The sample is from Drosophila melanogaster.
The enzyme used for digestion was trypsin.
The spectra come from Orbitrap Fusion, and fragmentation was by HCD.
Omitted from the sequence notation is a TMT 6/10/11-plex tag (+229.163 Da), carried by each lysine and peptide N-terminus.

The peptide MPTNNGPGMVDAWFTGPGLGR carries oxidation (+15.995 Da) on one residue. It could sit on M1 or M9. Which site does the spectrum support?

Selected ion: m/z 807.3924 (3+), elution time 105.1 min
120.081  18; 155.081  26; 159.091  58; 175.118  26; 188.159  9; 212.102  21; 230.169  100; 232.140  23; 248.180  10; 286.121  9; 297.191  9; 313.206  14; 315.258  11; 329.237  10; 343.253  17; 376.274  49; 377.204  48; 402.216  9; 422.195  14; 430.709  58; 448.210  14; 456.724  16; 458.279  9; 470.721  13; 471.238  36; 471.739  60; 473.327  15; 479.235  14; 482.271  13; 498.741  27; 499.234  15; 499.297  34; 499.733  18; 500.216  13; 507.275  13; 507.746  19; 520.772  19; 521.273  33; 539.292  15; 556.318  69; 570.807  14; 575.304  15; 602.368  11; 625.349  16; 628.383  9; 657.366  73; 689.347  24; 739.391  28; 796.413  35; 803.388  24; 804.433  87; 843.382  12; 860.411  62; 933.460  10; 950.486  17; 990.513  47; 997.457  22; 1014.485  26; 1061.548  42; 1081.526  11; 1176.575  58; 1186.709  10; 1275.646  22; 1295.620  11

With the modification at M1, the peptide reads M[Oxidation]PTNNGPGMVDAWFTGPGLGR. Localization to M1 is in line with b1 at 377.204, b6 at 860.411 and b8 at 1014.485; localization to M9 is not.

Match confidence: 99%
Peak labels: {"F immonium": 120.081, "internal GP": 155.081, "W immonium": 159.091, "y1": 175.118, "internal GPG": 212.102, "cleaved tag": 230.169, "y2": 232.140, "internal PGM": 286.121, "b1": 377.204, "y5-NH3": 482.271, "y5": 499.297, "internal PGMVD": 500.216, "y6-NH3": 539.292, "y6": 556.318, "b3": 575.304, "b4-CH4SO": 625.349, "y7": 657.366, "b4": 689.347, "b5-CH4SO": 739.391, "b6-CH4SO": 796.413, "b5": 803.388, "y8": 804.433, "b6-NH3": 843.382, "b6": 860.411, "b8-CH4SO": 950.486, "y9": 990.513, "b8-NH3": 997.457, "b8": 1014.485, "y10": 1061.548, "b9-CH4SO": 1081.526, "y11": 1176.575, "y12": 1275.646, "b11-CH4SO": 1295.620}